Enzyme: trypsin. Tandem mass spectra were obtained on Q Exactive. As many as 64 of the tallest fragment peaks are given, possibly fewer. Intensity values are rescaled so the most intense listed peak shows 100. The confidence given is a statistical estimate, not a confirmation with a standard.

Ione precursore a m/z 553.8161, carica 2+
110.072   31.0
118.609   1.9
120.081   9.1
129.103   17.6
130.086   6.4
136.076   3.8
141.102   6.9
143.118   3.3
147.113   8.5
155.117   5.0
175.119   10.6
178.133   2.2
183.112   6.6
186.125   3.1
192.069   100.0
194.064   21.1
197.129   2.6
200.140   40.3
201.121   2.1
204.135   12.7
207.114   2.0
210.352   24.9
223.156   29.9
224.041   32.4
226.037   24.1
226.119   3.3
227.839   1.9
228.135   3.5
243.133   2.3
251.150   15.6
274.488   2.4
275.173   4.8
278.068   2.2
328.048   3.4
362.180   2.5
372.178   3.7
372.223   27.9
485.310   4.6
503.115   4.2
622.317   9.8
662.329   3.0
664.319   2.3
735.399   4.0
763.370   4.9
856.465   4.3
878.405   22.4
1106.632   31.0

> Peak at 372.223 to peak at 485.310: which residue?
The residue matching the gap of 113.087 is leucine or isoleucine (L/I), residue mass 113.084.

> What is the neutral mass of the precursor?
1105.618 Da = 2 × (m/z − 1.00728).

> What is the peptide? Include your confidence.
HIELEIPAGK
ID confidence: 99%

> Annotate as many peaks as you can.
ion	m/z
imm H	110.072
a2	223.156
y4	372.223
y1-H2O	129.103
b2	251.150
y2	204.135
b5	622.317
y1	147.113
y1-NH3	130.086
y3	275.173
y5	485.310
y8	856.465
b6	735.399
internal-ELE	372.178
internal-PAG	226.119
y2-H2O	186.125
b3-H2O	362.180